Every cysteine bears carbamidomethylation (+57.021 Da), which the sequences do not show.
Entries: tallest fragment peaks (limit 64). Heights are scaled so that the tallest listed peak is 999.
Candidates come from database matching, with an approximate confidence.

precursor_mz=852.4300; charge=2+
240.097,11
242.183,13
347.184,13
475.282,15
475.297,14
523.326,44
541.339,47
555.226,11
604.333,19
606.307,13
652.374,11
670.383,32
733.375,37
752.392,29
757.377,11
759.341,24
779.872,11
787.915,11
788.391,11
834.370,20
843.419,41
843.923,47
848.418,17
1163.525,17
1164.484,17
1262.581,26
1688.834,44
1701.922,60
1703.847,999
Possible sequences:
  EALKVEWDEEKAEK | very high, 99%
Modified residues: none
Calculated monoisotopic mass: 1702.8414 Da
Precursor error: +2.4 ppm
Share of listed intensity explained: 83%
Protein match: Aerobic-type carbon monoxide dehydrogenase, large subunit CoxL (CCNA_00021, A0A0H3C4A2)
Location: 284-297
Protein's organism: Caulobacter vibrioides
Precursor neutral mass: 1702.845 Da
Stretches of unproven order: L3-K4, W7-D8, K11-K14
Annotation: 475.28: y4 | 523.33: b5-H2O | 541.34: b5 | 604.33: y5 | 652.37: b6-H2O | 670.38: b6 | 733.38: y6 | 752.39: y12++ | 787.92: y13++ | 843.42: precursor-H2O++ | 843.92: precursor-NH3++ | 1163.53: y9 | 1262.58: y10 | 1703.85: precursor

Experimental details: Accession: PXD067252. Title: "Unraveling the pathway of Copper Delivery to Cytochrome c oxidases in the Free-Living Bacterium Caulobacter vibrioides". The biological source of the sample is Caulobacter vibrioides NA1000. Experimental condition: strain: NA1000; material: whole cells. Digested with trypsin. Instrument used: timsTOF Pro.